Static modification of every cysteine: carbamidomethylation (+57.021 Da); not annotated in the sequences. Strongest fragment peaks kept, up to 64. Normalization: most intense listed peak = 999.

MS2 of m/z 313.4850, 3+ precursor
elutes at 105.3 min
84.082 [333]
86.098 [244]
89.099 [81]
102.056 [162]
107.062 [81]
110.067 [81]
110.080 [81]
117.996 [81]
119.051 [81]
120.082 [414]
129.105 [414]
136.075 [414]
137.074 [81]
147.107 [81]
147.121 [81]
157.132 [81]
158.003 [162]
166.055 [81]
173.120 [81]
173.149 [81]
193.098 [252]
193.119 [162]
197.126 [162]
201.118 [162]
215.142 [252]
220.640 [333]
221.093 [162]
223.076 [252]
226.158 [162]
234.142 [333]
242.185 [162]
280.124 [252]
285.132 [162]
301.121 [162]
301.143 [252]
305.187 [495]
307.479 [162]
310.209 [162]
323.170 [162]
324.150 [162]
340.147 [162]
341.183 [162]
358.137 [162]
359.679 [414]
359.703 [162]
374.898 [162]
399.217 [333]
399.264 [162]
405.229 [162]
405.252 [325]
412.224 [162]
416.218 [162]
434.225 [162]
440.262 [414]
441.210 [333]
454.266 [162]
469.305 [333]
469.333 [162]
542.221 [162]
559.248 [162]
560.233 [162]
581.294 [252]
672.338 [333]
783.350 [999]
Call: GYHFEASK
P(correct): 0.99
Calculated monoisotopic mass: 937.4294 Da | Share of listed intensity explained: 35% | Bond coverage: 7 of 7 | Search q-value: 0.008 | Source protein: Flavodoxin (fldA, O25776) | Position in protein: 120-127 | Organism: Helicobacter pylori | Cleavage: one end was not made by the enzyme
Assignments: 84.08 immonium K-NH3, 102.06 immonium E, 120.08 immonium F, 129.11 y1-H2O, 136.08 immonium Y, 147.11 y1, 193.10 a2, 221.09 b2, 234.14 y2, 305.19 y3, 307.48 p-H2O 3+, 340.15 b3-H2O, 358.14 b3, 359.68 y6 2+, 416.22 y4-H2O, 434.23 y4, 441.21 y7 2+, 581.29 y5

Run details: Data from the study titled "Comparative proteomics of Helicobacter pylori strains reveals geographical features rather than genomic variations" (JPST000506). Conditions of this sample: organism: Helicobacter pylori. The proteins were cleaved with trypsin.